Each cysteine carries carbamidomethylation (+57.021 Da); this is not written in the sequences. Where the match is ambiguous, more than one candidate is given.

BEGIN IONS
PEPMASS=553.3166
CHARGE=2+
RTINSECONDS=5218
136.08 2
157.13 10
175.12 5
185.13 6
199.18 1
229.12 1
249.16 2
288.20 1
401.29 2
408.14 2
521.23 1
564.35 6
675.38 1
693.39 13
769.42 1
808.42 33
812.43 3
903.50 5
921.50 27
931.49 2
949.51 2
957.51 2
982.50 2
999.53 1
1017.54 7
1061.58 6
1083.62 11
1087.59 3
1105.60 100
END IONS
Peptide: ALIDEYILR, very high, 99%
Modified residues: none | Chemical formula: C51H84N12O15 | Share of listed intensity explained: 45% | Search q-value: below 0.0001 | Measured neutral mass: 1104.619 Da
Assigned peaks:
175.12 → y1
288.20 → y2
401.29 → y3
564.35 → y4
693.39 → y5
808.42 → y6
921.50 → y7
185.13 → b2
675.38 → y5-H2O
903.50 → y7-H2O
157.13 → a2
229.12 → internal ID
408.14 → internal DEY
521.23 → internal IDEY
136.08 → immonium Y

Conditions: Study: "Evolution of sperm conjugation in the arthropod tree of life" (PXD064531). Sample conditions: organism: Cuerna striata; material: spermatostyles (pooled from several males); extract: SDS-PAGE gel slice, in-gel tryptic digest; fraction: gel slice 3. Protein cleavage by trypsin. Tandem mass spectra were obtained on Orbitrap Fusion Lumos.